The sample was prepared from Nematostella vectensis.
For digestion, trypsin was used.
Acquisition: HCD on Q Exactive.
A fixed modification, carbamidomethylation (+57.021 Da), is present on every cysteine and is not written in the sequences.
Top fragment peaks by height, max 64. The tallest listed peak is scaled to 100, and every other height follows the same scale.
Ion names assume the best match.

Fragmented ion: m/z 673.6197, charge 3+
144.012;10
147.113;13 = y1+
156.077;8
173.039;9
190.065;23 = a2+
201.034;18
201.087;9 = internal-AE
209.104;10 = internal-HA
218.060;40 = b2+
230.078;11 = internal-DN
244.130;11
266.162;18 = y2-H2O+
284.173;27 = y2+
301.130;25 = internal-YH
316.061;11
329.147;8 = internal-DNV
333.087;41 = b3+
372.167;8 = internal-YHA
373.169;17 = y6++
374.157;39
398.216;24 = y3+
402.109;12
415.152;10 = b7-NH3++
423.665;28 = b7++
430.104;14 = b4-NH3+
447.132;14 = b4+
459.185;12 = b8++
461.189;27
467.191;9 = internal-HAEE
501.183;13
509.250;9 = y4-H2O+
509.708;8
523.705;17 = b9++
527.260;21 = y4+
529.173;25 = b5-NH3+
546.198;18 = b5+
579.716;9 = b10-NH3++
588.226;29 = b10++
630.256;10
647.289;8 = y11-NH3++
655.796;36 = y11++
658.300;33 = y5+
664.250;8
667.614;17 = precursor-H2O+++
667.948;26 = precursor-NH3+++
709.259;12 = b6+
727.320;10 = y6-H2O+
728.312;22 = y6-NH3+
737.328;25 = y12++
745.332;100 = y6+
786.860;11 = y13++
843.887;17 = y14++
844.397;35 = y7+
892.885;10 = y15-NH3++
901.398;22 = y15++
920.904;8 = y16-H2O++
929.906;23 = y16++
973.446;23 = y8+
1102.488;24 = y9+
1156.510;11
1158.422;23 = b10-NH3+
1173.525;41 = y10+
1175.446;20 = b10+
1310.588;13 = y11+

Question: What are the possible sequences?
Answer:
1) CGDNVYHAEEVSMENHK (99%)

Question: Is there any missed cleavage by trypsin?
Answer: The peptide contains none.

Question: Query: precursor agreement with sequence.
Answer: Calculation gives m/z 673.6159, hence an error of +5.7 ppm.